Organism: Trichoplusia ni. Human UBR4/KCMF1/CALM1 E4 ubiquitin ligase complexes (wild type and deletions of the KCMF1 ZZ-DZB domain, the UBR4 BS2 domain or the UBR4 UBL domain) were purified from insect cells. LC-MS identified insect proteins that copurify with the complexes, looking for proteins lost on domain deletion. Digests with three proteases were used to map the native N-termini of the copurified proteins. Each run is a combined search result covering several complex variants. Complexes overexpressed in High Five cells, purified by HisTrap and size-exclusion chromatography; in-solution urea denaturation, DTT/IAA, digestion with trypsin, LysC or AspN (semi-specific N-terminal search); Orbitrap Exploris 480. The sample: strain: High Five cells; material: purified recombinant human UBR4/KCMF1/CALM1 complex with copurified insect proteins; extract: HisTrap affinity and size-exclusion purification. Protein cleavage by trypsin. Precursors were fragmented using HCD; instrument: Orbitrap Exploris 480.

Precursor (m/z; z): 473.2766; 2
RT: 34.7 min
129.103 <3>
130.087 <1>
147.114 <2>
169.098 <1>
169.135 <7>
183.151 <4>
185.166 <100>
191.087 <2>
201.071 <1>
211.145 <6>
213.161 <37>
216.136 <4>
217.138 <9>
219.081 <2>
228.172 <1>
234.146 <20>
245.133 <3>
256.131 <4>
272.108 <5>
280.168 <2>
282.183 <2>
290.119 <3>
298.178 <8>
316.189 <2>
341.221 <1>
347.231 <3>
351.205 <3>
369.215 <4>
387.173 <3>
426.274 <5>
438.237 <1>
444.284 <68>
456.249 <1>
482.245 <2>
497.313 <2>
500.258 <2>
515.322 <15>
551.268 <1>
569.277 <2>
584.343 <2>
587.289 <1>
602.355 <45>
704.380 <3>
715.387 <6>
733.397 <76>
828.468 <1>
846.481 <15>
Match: VLMSAPLSK
Reliability: firm, 99%
Molecular formula: C42H76N10O12S
Monoisotopic mass: 944.5365 Da
Intensity explained: 94%
Cleavages seen: 8 of 8
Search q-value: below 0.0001
Protein match: 60S ribosomal protein L26 (LOC113505833, A0A7E5WUF4)
Protein positions: 28-36
Stretches of unproven order: none
Assignments: y1-H2O at 129.103, y1-NH3 at 130.087, y1 at 147.114, internal AP at 169.098, internal PL-CO at 183.151, a2 at 185.166, internal MS-CO at 191.087, internal MS-H2O at 201.071, internal PL at 211.145, b2 at 213.161, y2-H2O at 216.136, internal LM-CO at 217.138, internal MS at 219.081, y2 at 234.146, internal LM at 245.133, internal SAP at 256.131, internal MSA-H2O at 272.108, internal PLS-H2O at 280.168, internal APL at 282.183, internal MSA at 290.119, internal PLS at 298.178, y3 at 347.231, internal SAPL at 369.215, internal MSAP at 387.173, y4-H2O at 426.274, y4 at 444.284, y5-H2O at 497.313, y5 at 515.322, y6-H2O at 584.343, y6 at 602.355, y7-H2O at 715.387, y7 at 733.397, y8-H2O at 828.468, y8 at 846.481